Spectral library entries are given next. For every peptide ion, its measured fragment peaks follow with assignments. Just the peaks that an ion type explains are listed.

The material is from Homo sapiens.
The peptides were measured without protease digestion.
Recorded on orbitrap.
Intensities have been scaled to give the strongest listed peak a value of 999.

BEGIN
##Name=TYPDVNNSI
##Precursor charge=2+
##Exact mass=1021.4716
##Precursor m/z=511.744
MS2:
758.370: 62 "y7"; 741.344: 70 "y7-NH3"; 740.357: 53 "y7-H2O"; 627.275: 67 "int(PDVNNS)"; 540.242: 105 "int(PDVNN)"; 447.222: 11 "y4"
430.195: 21 "y4-NH3"; 426.199: 129 "int(PDVN)"; 362.170: 12 "b3"; 316.126: 23 "int(NNS)"; 312.156: 114 "int(PDV)"; 265.119: 150 "b2"
237.124: 999 "a2"; 229.093: 45 "int(NN)"; 219.134: 89 "y2"; 213.087: 111 "int(PD)"; 202.082: 13 "int(NS)"; 201.124: 34 "y2-H2O"
136.076: 66 "immonium Y"; 132.102: 156 "y1"; 87.056: 58 "immonium N"; 86.097: 191 "immonium L/I"; 72.082: 37 "immonium V"
END
Probability correct: 99%

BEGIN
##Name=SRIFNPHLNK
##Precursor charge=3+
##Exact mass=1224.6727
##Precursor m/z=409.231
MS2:
618.336: 679 "b5"; 608.353: 383 "y5"; 504.294: 95 "b4"; 403.558: 77 "prec-NH3 3+"; 374.241: 60 "y3"; 357.226: 108 "b3"
244.141: 55 "b2"; 227.114: 89 "b2-NH3"; 147.113: 199 "y1"; 130.087: 90 "y1-NH3"; 129.103: 804 "y1-H2O"; 120.081: 646 "immonium F"
110.072: 340 "immonium H"; 87.056: 170 "immonium N"; 86.097: 999 "immonium L/I"
END
Probability correct: 99%

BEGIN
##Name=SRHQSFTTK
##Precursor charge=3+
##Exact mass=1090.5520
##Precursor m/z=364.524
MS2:
743.358: 31 "b6"; 693.353: 106 "y6-H2O"; 596.292: 323 "b5"; 583.308: 91 "y5"; 568.296: 39 "a5"; 509.260: 196 "b4"
496.276: 62 "y4"; 481.263: 77 "a4"; 413.702: 99 "b7-H2O 2+"; 381.199: 250 "b3"; 353.205: 86 "a3"; 349.208: 110 "y3"
289.644: 73 "b5-H2O 2+"; 248.161: 125 "y2"; 244.141: 145 "b2"; 230.150: 26 "y2-H2O"; 227.114: 84 "b2-NH3"; 191.104: 97 "b3 2+"
147.113: 178 "y1"; 130.087: 275 "y1-NH3"; 129.103: 999 "y1-H2O"; 120.081: 270 "immonium F"; 112.087: 27 "immonium R-NH3"; 110.072: 243 "immonium H"
101.072: 221 "immonium Q"; 84.082: 786 "immonium K-NH3"; 84.045: 250 "immonium Q-NH3"
END
Probability correct: 99%

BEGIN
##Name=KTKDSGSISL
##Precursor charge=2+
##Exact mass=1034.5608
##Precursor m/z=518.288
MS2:
1035.569: 398 "prec"; 907.472: 16 "y9"; 904.475: 346 "b9"; 886.464: 236 "b9-H2O"; 876.480: 111 "a9"; 817.442: 746 "b8"
806.426: 23 "y8"; 799.431: 228 "b8-H2O"; 789.448: 460 "a8"; 704.358: 331 "b7"; 686.348: 155 "b7-H2O"; 617.325: 34 "b6"
560.304: 20 "b5"; 473.269: 15 "b4"; 455.260: 13 "b4-H2O"; 358.245: 12 "b3"; 352.683: 36 "b7 2+"; 345.178: 12 "int(TKD)"
327.167: 12 "int(TKD-H2O)"; 230.151: 33 "b2"; 219.134: 999 "y2"; 201.124: 178 "y2-H2O"; 132.102: 346 "y1"; 101.108: 11 "a1"
86.097: 918 "immonium L/I"; 84.082: 202 "immonium K-NH3"
END
Probability correct: 99%

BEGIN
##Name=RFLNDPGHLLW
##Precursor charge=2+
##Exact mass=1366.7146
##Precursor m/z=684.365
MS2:
1367.721: 48 "prec"; 1163.630: 101 "b10"; 1135.637: 47 "a10"; 1050.547: 533 "b9"; 1022.556: 126 "a9"; 937.463: 999 "b8"
909.462: 219 "a8"; 800.406: 191 "b7"; 722.398: 67 "y6"; 646.331: 566 "b5"; 518.308: 59 "int(PGHLL)"; 405.225: 84 "int(PGHL)"
318.181: 31 "y2"; 292.141: 68 "int(PGH)"; 205.097: 45 "y1"; 110.072: 140 "immonium H"
END
Probability correct: 99%

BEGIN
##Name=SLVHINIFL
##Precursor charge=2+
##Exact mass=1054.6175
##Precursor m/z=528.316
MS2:
924.531: 34 "b8"; 777.461: 265 "b7"; 749.467: 88 "a7"; 664.377: 257 "b6"; 550.335: 48 "b5"; 478.277: 17 "int(HINI)"
437.249: 59 "b4"; 300.192: 27 "b3"; 279.170: 78 "y2"; 261.160: 21 "y2-H2O"; 251.150: 26 "int(HI)"; 237.135: 34 "int(VH)"
228.134: 14 "int(IN)"; 201.123: 29 "b2"; 200.139: 13 "int(IN-CO)"; 173.128: 33 "a2"; 132.102: 241 "y1"; 120.081: 520 "immonium F"
110.071: 70 "immonium H"; 86.097: 999 "immonium L/I"
END
Probability correct: 98%